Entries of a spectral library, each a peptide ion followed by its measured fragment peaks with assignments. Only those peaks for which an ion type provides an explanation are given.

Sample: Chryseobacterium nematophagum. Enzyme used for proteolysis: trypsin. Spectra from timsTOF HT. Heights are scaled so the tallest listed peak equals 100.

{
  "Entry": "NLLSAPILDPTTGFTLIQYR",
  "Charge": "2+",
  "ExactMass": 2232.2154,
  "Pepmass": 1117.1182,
  "ms2": [[341.215, 7, "b3+"], [428.253, 4, "b4+"], [439.258, 7, "internal-PILD"], [466.239, 4, "y3+"], [481.277, 13, "b5-H2O+"], [499.286, 10, "b5+"], [579.331, 3, "y4+"], [596.342, 5, "b6+"], [691.407, 7, "b7-H2O+"], [709.432, 8, "b7+"], [822.512, 4, "b8+"], [903.494, 6, "y16++"], [937.535, 10, "b9+"], [940.526, 3, "y7+"], [1296.695, 9, "y11+"], [1411.730, 4, "y12+"], [1734.945, 32, "y15+"], [2006.113, 8, "y18+"], [2233.221, 100, "prec+"]]
}
Probability: 0.99

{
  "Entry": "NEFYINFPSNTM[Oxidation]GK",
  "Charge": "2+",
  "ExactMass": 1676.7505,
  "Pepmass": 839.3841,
  "ms2": [[244.091, 5, "b2+"], [311.139, 5, "internal-FY"], [391.161, 39, "b3+"], [526.229, 6, "a4+"], [538.268, 6, "internal-FYIN"], [554.225, 38, "b4+"], [639.312, 5, "a5+"], [653.291, 6, "y6+"], [667.307, 19, "b5+"], [686.346, 6, "y7-CH4SO+"], [750.345, 100, "y7+"], [764.331, 8, "b6-NH3+"], [781.352, 14, "b6+"], [897.413, 23, "y8+"], [910.401, 8, "b7-H2O+"], [911.387, 6, "b7-NH3+"], [928.417, 16, "b7+"], [947.453, 5, "y9-CH4SO+"], [1011.458, 52, "y9+"], [1124.539, 44, "y10+"], [1287.601, 24, "y11+"], [1434.677, 15, "y12+"], [1677.766, 24, "prec+"]]
}
Probability: 0.99

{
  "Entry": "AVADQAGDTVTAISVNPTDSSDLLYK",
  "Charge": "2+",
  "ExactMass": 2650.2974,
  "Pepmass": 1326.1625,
  "ms2": [[310.176, 3, "y2+"], [485.237, 1, "b5+"], [728.320, 2, "b8+"], [811.365, 2, "b9-H2O+"], [825.444, 1, "y7+"], [829.370, 1, "b9+"], [910.433, 1, "b10-H2O+"], [928.440, 3, "b10+"], [1029.484, 2, "b11+"], [1082.517, 2, "b12-H2O+"], [1100.529, 3, "b12+"], [1138.562, 3, "y10+"], [1213.606, 5, "b13+"], [1252.614, 5, "y11+"], [1351.672, 2, "y12+"], [1381.714, 1, "b15-H2O+"], [1438.714, 5, "y13+"], [1551.785, 1, "y14+"], [2295.160, 1, "y22+"], [2651.310, 100, "prec+"]]
}
Probability: 0.99

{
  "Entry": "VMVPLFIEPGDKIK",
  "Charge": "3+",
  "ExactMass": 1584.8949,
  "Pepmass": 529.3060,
  "ms2": [[358.213, 33, "internal-PLF"], [398.203, 15, "internal-PGDK"], [457.282, 15, "internal-VPLF"], [471.297, 10, "internal-PLFI"], [503.320, 10, "y4+"], [560.334, 9, "y5+"], [580.343, 7, "y10++"], [600.337, 17, "internal-PLFIE"], [657.390, 100, "y6+"], [768.418, 19, "y7-H2O+"], [786.436, 21, "y7+"], [899.515, 28, "y8+"], [1046.585, 33, "y9+"], [1159.663, 19, "y10+"], [1256.727, 55, "y11+"]]
}
Probability: 0.99